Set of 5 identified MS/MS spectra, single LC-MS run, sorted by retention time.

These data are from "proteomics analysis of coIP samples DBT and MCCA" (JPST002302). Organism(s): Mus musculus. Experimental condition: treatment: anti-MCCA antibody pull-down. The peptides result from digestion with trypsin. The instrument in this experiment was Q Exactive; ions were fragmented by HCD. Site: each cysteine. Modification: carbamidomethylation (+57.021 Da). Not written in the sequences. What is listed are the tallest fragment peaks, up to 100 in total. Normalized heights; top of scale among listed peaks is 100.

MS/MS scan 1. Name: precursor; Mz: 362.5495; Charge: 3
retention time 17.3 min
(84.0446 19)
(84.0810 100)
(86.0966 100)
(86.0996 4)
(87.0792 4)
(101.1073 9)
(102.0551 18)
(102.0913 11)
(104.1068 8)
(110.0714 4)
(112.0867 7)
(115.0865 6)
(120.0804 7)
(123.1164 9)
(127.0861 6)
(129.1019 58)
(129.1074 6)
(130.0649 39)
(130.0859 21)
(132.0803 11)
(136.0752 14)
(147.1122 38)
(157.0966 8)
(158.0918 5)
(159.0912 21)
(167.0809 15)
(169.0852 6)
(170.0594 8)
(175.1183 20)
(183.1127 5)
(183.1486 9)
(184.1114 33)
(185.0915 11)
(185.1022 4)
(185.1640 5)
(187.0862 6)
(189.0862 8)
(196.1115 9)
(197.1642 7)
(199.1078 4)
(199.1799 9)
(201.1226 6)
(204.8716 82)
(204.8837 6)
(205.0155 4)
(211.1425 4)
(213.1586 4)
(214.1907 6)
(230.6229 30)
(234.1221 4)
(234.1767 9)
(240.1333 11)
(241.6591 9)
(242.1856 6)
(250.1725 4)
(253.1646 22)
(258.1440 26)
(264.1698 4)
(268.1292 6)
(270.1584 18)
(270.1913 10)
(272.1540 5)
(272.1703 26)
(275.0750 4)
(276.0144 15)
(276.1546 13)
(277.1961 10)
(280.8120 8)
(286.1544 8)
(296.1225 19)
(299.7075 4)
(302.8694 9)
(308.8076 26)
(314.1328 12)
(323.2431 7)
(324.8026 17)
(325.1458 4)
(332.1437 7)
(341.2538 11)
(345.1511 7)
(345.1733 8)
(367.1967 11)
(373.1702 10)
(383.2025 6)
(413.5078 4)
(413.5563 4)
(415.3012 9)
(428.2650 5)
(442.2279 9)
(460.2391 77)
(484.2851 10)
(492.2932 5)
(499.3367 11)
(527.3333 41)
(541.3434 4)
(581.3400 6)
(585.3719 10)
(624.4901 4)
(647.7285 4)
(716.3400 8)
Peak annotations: imm. E-H2O = 84.04, imm. K-NH3 = 84.08, imm. L/I = 86.10, a1 = 101.11, imm. E = 102.06, y1-H2O = 129.10, y1-NH3 = 130.09, y1 = 147.11, imm. W = 159.09, a2 = 214.19, y4 2+ = 230.62, b2 = 242.19, y2-H2O = 258.14, b4 2+ = 264.17, y2 = 276.15, internal-PSE-H2O = 296.12, internal-PSE = 314.13, b3-H2O = 323.24, b3 = 341.25, y3-H2O = 345.17, y4-H2O = 442.23, y4 = 460.24, a4 = 499.34, b4 = 527.33
Best match: KLVWVPSEK
Posterior probability: 0.99
Other contenders: n/a
Mods: none; Precursor neutral mass: 1084.627 Da

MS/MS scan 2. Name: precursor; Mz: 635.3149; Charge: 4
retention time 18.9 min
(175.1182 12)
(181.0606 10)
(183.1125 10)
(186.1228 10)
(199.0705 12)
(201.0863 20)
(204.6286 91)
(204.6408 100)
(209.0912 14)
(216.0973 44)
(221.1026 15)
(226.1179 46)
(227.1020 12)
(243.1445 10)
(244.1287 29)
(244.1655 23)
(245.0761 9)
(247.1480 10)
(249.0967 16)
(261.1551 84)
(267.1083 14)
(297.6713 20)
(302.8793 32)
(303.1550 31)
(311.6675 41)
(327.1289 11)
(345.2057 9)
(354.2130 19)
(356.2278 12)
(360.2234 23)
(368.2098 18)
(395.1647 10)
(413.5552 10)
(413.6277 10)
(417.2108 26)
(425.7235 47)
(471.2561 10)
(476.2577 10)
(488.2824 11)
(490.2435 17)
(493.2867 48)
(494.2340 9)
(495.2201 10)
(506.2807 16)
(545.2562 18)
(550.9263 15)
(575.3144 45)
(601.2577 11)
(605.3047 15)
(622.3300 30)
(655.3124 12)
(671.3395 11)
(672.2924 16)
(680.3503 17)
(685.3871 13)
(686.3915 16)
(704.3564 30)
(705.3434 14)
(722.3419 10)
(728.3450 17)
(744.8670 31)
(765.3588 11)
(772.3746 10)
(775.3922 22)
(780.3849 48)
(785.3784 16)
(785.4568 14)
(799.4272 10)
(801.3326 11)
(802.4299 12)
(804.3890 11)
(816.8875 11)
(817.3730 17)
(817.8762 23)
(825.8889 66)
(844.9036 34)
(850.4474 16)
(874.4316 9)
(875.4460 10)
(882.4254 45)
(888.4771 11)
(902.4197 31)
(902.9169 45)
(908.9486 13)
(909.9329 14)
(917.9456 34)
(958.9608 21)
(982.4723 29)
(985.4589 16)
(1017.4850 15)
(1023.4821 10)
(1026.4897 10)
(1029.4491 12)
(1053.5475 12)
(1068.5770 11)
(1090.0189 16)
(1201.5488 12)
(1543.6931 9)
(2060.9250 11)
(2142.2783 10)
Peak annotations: internal-EA = 201.09, internal-SQ = 216.10, y2-H2O = 243.14, y2-NH3 = 244.13, internal-DE = 245.08, b4 2+ = 247.15, internal-HE-H2O = 249.10, y2 = 261.16, internal-HE = 267.11, b5-NH3 2+ = 303.16, b5 2+ = 311.67, b3 = 356.23, y3 = 360.22, b6 2+ = 368.21, internal-QHE = 395.16, b7-NH3 2+ = 417.21, b7 2+ = 425.72, y4-NH3 = 471.26, b4-NH3 = 476.26, y4 = 488.28, b8 2+ = 490.24, b4 = 493.29, internal-VQHE = 494.23, internal-HELD = 495.22, b14 3+ = 550.93, y5 = 575.31, b5-NH3 = 605.30, b5 = 622.33, b17 3+ = 655.31, y12-H2O 2+ = 671.34, y12 2+ = 680.35, y6 = 704.36, y19 3+ = 728.35, y13 2+ = 744.87, y7 = 775.39, y14 2+ = 780.38, b14-H2O 2+ = 816.89, b14-NH3 2+ = 817.37, b14-NH3 2+ isotope = 817.88, b14 2+ = 825.89, y15 2+ = 844.90, b7 = 850.45, b15 2+ = 882.43, y8 = 888.48, y16 2+ = 902.42, y16 2+ isotope = 902.92, b16-H2O 2+ = 908.95, b16 2+ = 917.95, y17 2+ = 958.96, b17 2+ = 982.47, y18 2+ = 1023.48, b19 2+ = 1090.02
Best match: KVQHELDEAEERADIAESQVNK
Posterior probability: 0.99
Other contenders: n/a
Mods: none; Precursor neutral mass: 2537.230 Da

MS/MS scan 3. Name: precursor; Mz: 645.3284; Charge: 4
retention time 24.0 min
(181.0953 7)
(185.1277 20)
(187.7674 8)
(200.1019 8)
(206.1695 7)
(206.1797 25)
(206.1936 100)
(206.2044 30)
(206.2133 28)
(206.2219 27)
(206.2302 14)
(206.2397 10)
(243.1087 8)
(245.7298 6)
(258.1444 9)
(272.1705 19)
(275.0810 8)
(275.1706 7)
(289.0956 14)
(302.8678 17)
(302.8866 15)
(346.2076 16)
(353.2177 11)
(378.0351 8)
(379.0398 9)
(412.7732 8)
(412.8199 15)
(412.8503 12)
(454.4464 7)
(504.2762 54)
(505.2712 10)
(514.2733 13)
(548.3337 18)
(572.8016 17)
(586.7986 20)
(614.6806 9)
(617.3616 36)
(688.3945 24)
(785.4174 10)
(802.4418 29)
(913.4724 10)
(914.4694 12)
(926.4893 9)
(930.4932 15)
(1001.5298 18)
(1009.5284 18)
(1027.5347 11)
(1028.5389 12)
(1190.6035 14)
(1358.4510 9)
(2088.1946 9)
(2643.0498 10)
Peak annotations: b2 = 185.13, internal-QA = 200.10, internal-QN = 243.11, y2-NH3 = 258.14, y2 = 275.17, internal-CQ = 289.10, y3 = 346.21, b4-H2O = 353.22, y5 = 504.28, b11-H2O 2+ = 505.27, b11 2+ = 514.27, b12-H2O 2+ = 586.80, y6 = 617.36, y7 = 688.39, y8-NH3 = 785.42, y8 = 802.44, y9-NH3 = 913.47, y9-NH3 isotope = 914.47, b10 = 926.49, y9 = 930.49, y10 = 1001.53, b11-H2O = 1009.53, b11 = 1027.53, b11 isotope = 1028.54, b12 = 1190.60
Best match: IASVKPSDAGTYVCQAQNALGTAQK
Posterior probability: 0.99
Other contenders: n/a
Mods: only the fixed ones; Precursor neutral mass: 2577.284 Da

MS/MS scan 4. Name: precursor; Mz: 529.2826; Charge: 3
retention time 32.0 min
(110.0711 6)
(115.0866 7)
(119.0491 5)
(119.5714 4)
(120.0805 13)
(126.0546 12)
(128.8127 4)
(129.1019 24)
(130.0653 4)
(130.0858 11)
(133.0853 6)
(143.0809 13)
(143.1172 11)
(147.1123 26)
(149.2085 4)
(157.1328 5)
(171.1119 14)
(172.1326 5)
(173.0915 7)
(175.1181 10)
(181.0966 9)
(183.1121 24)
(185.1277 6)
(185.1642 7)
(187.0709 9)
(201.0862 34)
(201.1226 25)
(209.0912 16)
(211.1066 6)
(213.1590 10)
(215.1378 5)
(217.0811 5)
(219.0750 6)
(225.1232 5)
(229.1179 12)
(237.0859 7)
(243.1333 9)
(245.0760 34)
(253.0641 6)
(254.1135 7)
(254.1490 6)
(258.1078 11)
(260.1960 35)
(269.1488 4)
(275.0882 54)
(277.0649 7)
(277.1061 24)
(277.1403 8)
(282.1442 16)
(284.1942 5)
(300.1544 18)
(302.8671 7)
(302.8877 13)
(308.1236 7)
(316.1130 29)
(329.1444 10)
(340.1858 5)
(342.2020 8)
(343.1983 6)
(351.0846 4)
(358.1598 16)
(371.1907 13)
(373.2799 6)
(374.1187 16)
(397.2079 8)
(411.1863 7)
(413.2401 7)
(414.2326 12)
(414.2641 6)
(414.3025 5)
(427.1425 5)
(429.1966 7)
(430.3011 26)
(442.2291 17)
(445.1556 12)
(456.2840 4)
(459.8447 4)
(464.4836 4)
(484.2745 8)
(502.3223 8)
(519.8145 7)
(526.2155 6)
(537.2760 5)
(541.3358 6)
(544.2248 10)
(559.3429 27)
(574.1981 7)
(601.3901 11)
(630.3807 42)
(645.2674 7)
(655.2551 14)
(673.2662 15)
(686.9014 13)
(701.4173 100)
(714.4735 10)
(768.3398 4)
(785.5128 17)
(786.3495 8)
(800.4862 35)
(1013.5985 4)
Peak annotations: y1-H2O = 129.10, y1-NH3 = 130.09, y1 = 147.11, a2 = 201.12, b2-H2O = 211.11, b2 = 229.12, internal-AEG = 258.11, y2 = 260.20, b3-H2O = 282.14, internal-LVA = 284.19, b3 = 300.15, internal-AED = 316.11, internal-AAEG = 329.14, internal-ELV = 342.20, internal-DEL = 358.16, internal-VAAE = 371.19, y3 = 373.28, internal-EDE = 374.12, b4-H2O = 411.19, internal-ELVA = 413.24, b4 = 429.20, y4 = 430.30, internal-AEDE = 445.16, b5-H2O = 526.22, y5-H2O = 541.34, b5 = 544.22, y5 = 559.34, y6 = 630.38, a6 = 645.27, b6-H2O = 655.26, b6 = 673.27, y7 = 701.42, b7-H2O = 768.34, b7 = 786.35, y8 = 800.49
Best match: EVAEDELVAAEGLLK
Posterior probability: 0.99
Other contenders: n/a
Mods: none; Precursor neutral mass: 1584.826 Da

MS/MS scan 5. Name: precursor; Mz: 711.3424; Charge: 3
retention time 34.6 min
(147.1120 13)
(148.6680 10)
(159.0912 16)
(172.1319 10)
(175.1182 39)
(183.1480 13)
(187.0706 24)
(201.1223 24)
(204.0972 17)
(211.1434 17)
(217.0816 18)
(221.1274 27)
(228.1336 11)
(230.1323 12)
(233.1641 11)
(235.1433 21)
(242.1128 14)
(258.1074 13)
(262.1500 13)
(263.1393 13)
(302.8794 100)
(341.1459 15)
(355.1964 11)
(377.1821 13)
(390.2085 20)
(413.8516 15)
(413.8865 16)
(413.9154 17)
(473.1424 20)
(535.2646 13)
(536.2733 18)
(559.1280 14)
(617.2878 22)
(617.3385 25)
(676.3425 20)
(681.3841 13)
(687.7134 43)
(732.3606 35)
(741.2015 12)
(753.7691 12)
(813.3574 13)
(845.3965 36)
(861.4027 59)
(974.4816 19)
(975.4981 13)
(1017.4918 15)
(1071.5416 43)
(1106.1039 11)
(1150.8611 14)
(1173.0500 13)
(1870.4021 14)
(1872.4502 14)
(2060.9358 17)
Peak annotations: y1 = 175.12, b2 = 217.08, internal-PGS = 242.11, y2 = 262.15, internal-PGSI = 355.20, y3 = 390.21, y9 2+ = 536.27, internal-PGSIFD = 617.29, y5 = 617.34, y6 = 732.36, y7 = 861.40, y8 = 974.48, y9 = 1071.54
Best match: TDPGSIFDIDPLEDNIQSR
Posterior probability: 0.99
Other contenders: n/a
Mods: none; Precursor neutral mass: 2131.005 Da